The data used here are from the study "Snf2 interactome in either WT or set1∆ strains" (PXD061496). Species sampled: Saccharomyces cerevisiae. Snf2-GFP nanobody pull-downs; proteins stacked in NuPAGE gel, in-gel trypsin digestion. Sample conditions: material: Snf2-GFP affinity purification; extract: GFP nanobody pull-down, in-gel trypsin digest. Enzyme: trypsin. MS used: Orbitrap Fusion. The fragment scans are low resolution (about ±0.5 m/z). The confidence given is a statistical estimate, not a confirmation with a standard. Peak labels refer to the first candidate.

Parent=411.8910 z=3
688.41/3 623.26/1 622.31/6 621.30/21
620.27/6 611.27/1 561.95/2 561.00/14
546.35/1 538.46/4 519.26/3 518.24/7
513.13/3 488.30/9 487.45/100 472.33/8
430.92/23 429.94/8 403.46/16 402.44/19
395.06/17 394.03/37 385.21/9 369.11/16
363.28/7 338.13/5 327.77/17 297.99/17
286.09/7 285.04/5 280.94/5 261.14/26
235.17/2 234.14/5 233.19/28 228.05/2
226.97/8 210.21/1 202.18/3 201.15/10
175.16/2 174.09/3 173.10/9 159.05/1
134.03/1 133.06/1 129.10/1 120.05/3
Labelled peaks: 688.41 y5; 402.44 y6^2; 430.92 y7^2; 487.45 y8^2; 561.00 y9^2; 261.14 b2; 546.35 b5; 233.19 a2; 120.05 imm F
Top hit: LFIGDQNNK[+57.0215]K
Confidence in the match: 0.55
Competing matches: LFIGD[+57.0215]QNNKK (0.05)